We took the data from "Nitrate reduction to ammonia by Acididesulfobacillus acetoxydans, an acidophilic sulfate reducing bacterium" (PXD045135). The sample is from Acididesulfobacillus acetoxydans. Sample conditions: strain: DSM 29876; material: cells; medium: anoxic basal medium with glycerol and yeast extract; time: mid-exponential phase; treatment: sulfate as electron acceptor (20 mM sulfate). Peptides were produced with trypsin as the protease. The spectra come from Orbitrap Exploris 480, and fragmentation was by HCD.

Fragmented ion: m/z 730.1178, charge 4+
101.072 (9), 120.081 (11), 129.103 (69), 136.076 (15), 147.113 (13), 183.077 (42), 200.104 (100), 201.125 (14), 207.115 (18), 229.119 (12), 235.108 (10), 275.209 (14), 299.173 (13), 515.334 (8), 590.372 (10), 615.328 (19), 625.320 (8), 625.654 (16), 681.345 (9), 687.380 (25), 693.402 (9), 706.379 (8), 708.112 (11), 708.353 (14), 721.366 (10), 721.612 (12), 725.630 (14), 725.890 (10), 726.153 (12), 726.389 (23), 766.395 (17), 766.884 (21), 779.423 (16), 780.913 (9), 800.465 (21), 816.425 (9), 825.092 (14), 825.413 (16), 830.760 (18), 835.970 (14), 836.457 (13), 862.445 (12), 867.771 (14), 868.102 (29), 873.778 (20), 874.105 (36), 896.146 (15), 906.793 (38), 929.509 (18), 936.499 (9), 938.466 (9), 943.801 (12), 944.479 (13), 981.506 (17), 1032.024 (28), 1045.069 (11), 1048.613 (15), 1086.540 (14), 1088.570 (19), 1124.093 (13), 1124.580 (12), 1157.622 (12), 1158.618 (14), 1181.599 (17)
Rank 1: AQVEQDALTSAKDAKFQSYMDALMKK (confident)
Mods: none; Share of listed intensity explained: 52%; Bond coverage: 15 of 25; Neutral mass: 2916.442 Da
What each peak is: y1 147.11, y2 275.21, y5 590.37, y9 1086.54, y11++ 681.35, y13++ 780.91, y16+++ 625.65, y17++ 981.51, y18++ 1032.02, y19++ 1088.57, y20++ 1124.09, y21++ 1181.60, y22+++ 830.76, y23+++ 873.78, y24+++ 906.79, b2 200.10, b3 299.17, y1-H2O 129.10, b2-NH3 183.08, b9-H2O 938.47, internal-VE-CO 201.13, internal-VE 229.12, imm. Q 101.07, imm. F 120.08, imm. Y 136.08, y23+++ M+1 874.11
Likely co-fragmented peptide: RVDKVNAGENYIGDVKDIELGDLVQR, charge 4, m/z 729.65; its peaks: y4 515.33, y6 687.38, y7 800.47, y8 929.51, y10 1157.62